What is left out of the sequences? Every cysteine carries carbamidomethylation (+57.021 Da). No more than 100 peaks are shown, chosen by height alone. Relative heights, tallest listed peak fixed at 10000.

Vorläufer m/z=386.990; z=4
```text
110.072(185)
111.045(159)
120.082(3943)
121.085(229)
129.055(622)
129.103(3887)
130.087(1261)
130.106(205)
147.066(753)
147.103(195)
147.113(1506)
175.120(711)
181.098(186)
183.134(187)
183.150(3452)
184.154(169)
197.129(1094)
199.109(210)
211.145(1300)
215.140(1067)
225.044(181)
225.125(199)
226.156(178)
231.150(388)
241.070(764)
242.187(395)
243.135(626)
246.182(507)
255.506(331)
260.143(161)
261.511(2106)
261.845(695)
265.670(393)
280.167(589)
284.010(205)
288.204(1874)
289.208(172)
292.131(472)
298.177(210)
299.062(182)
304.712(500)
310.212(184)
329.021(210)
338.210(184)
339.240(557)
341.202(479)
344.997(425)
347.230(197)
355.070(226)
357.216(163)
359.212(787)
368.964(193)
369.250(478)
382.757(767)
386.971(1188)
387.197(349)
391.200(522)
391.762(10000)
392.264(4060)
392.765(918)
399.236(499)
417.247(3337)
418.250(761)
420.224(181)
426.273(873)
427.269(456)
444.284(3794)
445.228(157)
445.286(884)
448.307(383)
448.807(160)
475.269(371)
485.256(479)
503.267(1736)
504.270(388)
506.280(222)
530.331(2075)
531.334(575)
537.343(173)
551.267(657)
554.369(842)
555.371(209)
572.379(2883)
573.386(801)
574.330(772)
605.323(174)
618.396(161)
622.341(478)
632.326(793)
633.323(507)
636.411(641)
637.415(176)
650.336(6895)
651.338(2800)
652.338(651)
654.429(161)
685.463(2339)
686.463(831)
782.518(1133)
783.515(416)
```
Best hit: KMVSGFIPLKPTVK
Reliability: 90%
Also possible: none
Formula: C73H125N17O17S | Calculated mass: 1543.9160 Da | Matched intensity: 75% | Order not fixed by the main ion series: K1-M2, S4-G5
Peak identities:
- imm F, 120.082
- imm F isotope, 121.085
- y1-H2O, 129.103
- y1-NH3, 130.087
- y1-H2O isotope, 130.106
- y1, 147.113
- PT-H2O internal, 181.098
- IP-CO internal, 183.150
- IP-CO internal isotope, 184.154
- PT internal, 199.109
- IP internal, 211.145
- KP internal, 226.156
- LK internal, 242.187
- b5-H2O++, 243.135
- y2, 246.182
- b2, 260.143
- y7+++, 261.511
- y7+++ isotope, 261.845
- PTV-H2O internal, 280.167
- SGF internal, 292.131
- PTV internal, 298.177
- PLK internal, 339.240
- b3-H2O, 341.202
- y3, 347.230
- b3, 359.212
- y7-H2O++, 382.757
- VSGF internal, 391.200
- y7++, 391.762
- y7++ isotope, 392.264
- y7++ 2nd isotope, 392.765
- y4-H2O, 426.273
- y4, 444.284
- y4 isotope, 445.286
- y8++, 448.307
- y8++ isotope, 448.807
- a5, 475.269
- b5-H2O, 485.256
- b5, 503.267
- b5 isotope, 504.270
- PLKPT internal, 537.343
- y5-H2O, 554.369
- y5-H2O isotope, 555.371
- y5, 572.379
- y5 isotope, 573.386
- a6, 622.341
- b6-H2O, 632.326
- b6-H2O isotope, 633.323
- PLKPTV internal, 636.411
- PLKPTV internal isotope, 637.415
- b6, 650.336
- b6 isotope, 651.338
- b6 2nd isotope, 652.338
- y6, 685.463
- y6 isotope, 686.463
- y7, 782.518
- y7 isotope, 783.515

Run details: The sample was obtained from Homo sapiens. Acquired with HCD fragmentation.